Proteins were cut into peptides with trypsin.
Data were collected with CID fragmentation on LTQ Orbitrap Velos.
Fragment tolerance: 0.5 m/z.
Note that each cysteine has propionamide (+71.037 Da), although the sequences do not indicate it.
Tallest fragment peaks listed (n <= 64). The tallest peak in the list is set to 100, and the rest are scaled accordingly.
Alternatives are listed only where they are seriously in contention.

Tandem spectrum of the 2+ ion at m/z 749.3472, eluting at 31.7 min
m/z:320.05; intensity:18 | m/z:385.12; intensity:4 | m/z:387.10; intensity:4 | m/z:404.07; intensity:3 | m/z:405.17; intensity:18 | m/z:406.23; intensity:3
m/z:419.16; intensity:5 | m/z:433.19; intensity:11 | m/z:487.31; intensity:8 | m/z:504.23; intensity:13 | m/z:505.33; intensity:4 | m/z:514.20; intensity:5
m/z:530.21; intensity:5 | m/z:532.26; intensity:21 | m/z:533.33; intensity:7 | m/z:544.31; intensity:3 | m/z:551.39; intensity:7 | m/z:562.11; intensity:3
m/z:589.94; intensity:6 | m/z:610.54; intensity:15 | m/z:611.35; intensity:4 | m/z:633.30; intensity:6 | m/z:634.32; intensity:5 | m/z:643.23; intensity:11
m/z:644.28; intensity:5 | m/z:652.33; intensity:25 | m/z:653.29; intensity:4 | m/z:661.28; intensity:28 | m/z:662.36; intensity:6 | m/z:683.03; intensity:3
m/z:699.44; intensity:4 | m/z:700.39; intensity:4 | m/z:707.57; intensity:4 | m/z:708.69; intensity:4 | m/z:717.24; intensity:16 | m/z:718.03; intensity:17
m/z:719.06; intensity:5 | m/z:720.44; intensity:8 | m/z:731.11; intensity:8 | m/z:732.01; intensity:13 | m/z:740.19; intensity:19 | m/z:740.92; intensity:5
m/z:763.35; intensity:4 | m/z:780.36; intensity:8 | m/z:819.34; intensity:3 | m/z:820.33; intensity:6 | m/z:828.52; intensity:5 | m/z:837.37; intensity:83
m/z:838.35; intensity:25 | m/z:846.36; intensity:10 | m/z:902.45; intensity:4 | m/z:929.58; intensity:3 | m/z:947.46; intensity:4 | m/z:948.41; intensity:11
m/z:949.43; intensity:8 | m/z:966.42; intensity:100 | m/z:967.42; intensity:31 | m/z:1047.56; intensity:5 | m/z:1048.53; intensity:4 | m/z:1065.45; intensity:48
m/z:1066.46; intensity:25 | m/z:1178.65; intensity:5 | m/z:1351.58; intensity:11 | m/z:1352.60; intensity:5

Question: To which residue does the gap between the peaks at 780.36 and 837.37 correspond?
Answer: Between the peaks lies a gap of 57.01, matching glycine (G), for which the residue mass is 57.02.

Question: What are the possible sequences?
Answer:
1) FGDIVEGQTM(ox)QEK: confident, 99%

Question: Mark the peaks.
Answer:
320.05: b3
387.10: y3-NH3
404.07: y3
405.17: a4
419.16: y7²⁺
433.19: b4
504.23: a5
514.20: b5-H2O
532.26: b5
589.94: y10²⁺
633.30: a6
643.23: b6-H2O
644.28: b6-H2O 13C
652.33: y5
653.29: y5 13C
661.28: b6
662.36: b6 13C
740.19: prec-H2O²⁺
763.35: y6-NH3
780.36: y6
819.34: y7-H2O
820.33: y7-NH3
828.52: b8-H2O
837.37: y7
838.35: y7 13C
846.36: b8
947.46: b9
948.41: y8-H2O
949.43: y8-H2O 13C
966.42: y8
967.42: y8 13C
1065.45: y9
1066.46: y9 13C
1178.65: y10
1351.58: b12
1352.60: b12 13C